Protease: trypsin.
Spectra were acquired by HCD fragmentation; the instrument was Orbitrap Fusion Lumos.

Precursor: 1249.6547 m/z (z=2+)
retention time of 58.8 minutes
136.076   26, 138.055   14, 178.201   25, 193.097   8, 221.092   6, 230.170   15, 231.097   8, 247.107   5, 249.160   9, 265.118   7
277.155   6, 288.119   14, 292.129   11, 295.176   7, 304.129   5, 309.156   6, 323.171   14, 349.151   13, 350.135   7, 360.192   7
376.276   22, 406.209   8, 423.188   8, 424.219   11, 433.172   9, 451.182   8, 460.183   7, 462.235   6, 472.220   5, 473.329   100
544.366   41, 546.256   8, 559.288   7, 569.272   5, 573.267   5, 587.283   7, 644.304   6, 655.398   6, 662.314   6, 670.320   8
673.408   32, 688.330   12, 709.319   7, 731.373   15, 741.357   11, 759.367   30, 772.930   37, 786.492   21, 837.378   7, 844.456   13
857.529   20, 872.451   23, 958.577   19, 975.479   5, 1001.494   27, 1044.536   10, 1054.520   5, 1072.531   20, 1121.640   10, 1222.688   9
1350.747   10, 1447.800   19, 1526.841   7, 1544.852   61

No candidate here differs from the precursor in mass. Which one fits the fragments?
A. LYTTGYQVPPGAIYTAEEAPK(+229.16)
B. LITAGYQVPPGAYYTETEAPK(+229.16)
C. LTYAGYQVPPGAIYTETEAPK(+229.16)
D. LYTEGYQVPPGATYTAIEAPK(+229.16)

Answer D: LYTEGYQVPPGATYTAIEAPK(+229.16).

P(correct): 99%
Assignments: [(136.076, "immonium Y"), (193.097, "internal-GY-CO"), (221.092, "internal-GY"), (230.170, "whole tag"), (231.097, "internal-TE"), (247.107, "internal-YT-H2O"), (249.160, "a2"), (265.118, "internal-YT"), (277.155, "b2"), (288.119, "internal-TEG"), (292.129, "internal-YQ"), (323.171, "internal-PPGA"), (349.151, "internal-GYQ"), (350.135, "internal-EGY"), (360.192, "b3-H2O"), (376.276, "y1"), (424.219, "internal-PPGAT"), (451.182, "internal-YTEG"), (473.329, "y2"), (544.366, "y3"), (546.256, "b5-H2O"), (587.283, "internal-PPGATY"), (655.398, "y4-H2O"), (673.408, "y4"), (709.319, "b6-H2O"), (772.930, "y13 2+"), (786.492, "y5"), (837.378, "b7-H2O"), (857.529, "y6"), (958.577, "y7"), (1121.640, "y8"), (1222.688, "y9"), (1350.747, "y11"), (1447.800, "y12"), (1526.841, "y13-H2O"), (1544.852, "y13")]